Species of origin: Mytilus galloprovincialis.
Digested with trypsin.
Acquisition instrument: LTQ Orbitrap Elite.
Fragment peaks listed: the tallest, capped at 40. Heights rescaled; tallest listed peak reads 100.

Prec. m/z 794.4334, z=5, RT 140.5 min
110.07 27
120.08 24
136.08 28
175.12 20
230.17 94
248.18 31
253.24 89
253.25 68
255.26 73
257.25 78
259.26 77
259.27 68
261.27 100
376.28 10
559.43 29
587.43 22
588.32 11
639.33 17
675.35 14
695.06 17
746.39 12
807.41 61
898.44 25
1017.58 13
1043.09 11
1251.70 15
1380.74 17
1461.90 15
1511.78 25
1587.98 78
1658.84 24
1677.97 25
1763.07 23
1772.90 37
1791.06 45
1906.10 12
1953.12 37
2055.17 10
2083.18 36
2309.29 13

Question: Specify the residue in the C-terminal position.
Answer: Arginine (R)

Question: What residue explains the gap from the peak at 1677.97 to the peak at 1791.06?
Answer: The peaks are 113.09 apart, matching leucine or isoleucine (L/I) with residue mass 113.08.

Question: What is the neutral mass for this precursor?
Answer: 3967.131 Da. Working: subtract the proton mass 1.00728 from the m/z, then multiply by 5.

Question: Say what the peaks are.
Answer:
175.12 → y(1)
639.33 → y(5)
807.41 → y(7)
1251.70 → y(9)
1380.74 → y(10)
1511.78 → y(11)
1658.84 → y(12)
1772.90 → y(13)
587.43 → b(1)
1461.90 → b(7)
1677.97 → b(9)
1791.06 → b(10)
2083.18 → b(12)
695.06 → b(12)³⁺
559.43 → a(1)
1763.07 → a(10)
2055.17 → a(12)
120.08 → immonium F
136.08 → immonium Y
230.17 → cleaved tag

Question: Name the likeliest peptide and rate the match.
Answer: (tmt)-K(tmt)PFSAK(tmt)DESLYEINFMESK(tmt)PAPGFYR, probability 0.99

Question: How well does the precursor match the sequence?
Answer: The calculated m/z comes out at 794.4346, for an error of -1.5 ppm.

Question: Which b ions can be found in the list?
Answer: b1, b7, b9, b10 and b12.